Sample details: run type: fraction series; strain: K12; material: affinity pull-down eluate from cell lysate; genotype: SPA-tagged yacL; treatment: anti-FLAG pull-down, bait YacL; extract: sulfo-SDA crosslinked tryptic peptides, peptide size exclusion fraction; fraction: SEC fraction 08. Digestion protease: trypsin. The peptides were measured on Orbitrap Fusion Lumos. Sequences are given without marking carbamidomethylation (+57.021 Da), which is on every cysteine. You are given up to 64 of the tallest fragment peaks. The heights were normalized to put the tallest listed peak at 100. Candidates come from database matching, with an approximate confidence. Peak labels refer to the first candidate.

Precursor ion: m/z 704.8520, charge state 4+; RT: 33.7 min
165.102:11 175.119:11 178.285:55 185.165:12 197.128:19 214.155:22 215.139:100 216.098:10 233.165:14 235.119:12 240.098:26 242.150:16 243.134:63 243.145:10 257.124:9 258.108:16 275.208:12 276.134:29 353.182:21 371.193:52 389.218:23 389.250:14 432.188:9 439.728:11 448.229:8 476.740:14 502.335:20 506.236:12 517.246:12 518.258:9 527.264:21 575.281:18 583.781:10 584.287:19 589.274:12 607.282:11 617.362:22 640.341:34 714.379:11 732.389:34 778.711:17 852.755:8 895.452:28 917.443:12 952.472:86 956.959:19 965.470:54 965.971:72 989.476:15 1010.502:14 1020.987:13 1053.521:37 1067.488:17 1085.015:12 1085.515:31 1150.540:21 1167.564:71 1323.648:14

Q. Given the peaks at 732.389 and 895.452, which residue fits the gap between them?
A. A residue mass of 163.063, that of tyrosine (Y), matches the observed gap of 163.063.

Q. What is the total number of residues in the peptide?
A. The peptide has 25 residues.

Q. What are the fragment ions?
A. 275.208 -> y2, 389.250 -> y3, 502.335 -> y4, 617.362 -> y5, 732.389 -> y6, 895.452 -> y7, 448.229 -> y7(2+), 952.472 -> y8, 476.740 -> y8(2+), 1053.521 -> y9, 527.264 -> y9(2+), 1167.564 -> y10, 584.287 -> y10(2+), 1323.648 -> y12, 965.470 -> y18(2+), 243.134 -> b2, 371.193 -> b3, 714.379 -> y6-H2O, 518.258 -> y9-H2O(2+), 1150.540 -> y10-NH3, 575.281 -> y10-H2O(2+), 956.959 -> y18-NH3(2+), 1020.987 -> y19-NH3(2+), 1085.015 -> y20-NH3(2+), 353.182 -> b3-H2O, 215.139 -> a2, 214.155 -> internal QL-CO, 216.098 -> internal NT, 235.119 -> internal PH, 240.098 -> internal EQ-H2O, 242.150 -> internal QL, 243.145 -> internal NK, 257.124 -> internal QQ, 258.108 -> internal EQ, 276.134 -> internal FQ, 389.218 -> internal QLF, 506.236 -> internal PHDGV, 607.282 -> internal PHDGVT, 965.971 -> y18(2+) 13C

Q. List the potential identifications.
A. {"IEQLFQQPHDGVTGVNTGYDDLNKK": 0.99}

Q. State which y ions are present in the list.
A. y2, y3, y4, y5, y6, y7, y8, y9, y10, y12 and y18.

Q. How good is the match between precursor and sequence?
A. Compared with the calculated m/z (704.8517), the error amounts to +0.4 ppm.